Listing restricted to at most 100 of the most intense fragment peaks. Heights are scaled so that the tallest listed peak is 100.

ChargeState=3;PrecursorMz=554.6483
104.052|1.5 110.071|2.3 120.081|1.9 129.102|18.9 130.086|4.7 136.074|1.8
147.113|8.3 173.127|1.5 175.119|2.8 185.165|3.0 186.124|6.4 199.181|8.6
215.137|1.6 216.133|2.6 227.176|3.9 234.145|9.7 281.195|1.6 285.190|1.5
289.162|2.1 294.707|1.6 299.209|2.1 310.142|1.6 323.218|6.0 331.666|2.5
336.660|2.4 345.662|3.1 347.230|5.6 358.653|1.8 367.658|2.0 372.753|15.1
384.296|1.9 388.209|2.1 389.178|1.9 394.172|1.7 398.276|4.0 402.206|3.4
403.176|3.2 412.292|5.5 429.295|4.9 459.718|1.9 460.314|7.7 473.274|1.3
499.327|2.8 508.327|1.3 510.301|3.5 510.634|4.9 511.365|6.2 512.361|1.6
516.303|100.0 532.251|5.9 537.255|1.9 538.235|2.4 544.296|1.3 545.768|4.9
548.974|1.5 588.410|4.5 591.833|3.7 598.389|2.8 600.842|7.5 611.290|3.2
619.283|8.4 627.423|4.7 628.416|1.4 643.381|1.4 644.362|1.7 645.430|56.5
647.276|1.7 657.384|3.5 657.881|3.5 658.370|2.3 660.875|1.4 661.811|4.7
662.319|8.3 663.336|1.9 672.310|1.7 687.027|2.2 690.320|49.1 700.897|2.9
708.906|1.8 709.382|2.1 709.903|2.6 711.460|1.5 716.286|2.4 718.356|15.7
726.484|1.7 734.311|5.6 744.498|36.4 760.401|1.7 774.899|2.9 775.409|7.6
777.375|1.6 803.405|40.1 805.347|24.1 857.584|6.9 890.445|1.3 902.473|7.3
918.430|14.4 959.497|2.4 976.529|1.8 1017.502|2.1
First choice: DPRYDSALVGKLISK (very high, 99%)
PTMs: none; Calculated mass: 1660.9148 Da; Precursor mass error: +5.0 ppm; Matched intensity: 65%; Bonds covered: 12 of 14; Organism: Akkermansia muciniphila; Precursor neutral mass: 1660.923 Da
Matched peaks:
516.303	y14+++
645.430	y6
690.320	int(PRYDSA)
744.498	y7
805.347	b7
129.102	y1-H2O
372.753	y7++
918.430	b8
234.145	y2
619.283	a5
147.113	y1
460.314	y4
857.584	y8
323.218	y6++
532.251	b4
347.230	y3
734.311	b6
412.292	int(GKLI)
429.295	y8++
130.086	y1-NH3
627.423	y6-H2O
588.410	y5
398.276	int(LVGK)
403.176	b7++
499.327	y10-H2O++
216.133	y2-H2O
1017.502	b9
299.209	int(GKL)
367.658	b6++
459.718	b8++
136.074	imm Y
358.653	b6-H2O++
647.276	b5
726.484	y7-H2O
394.172	b7-H2O++
294.707	y5++
548.974	prec-NH3+++
285.190	int(VGK)
508.327	y10++

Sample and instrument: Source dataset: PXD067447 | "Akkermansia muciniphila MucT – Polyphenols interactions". Sample source (organism): Akkermansia muciniphila ATCC BAA-835. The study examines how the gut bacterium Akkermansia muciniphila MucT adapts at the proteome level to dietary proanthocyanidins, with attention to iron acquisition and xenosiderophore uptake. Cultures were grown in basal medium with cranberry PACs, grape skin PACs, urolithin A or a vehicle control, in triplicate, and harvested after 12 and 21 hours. Sample details: strain: MucT (ATCC BAA-835); material: cells; medium: basal medium; treatment: vehicle control; time: 12 h. The digestion used trypsin. Spectra were recorded on Orbitrap Exploris 480 using HCD fragmentation.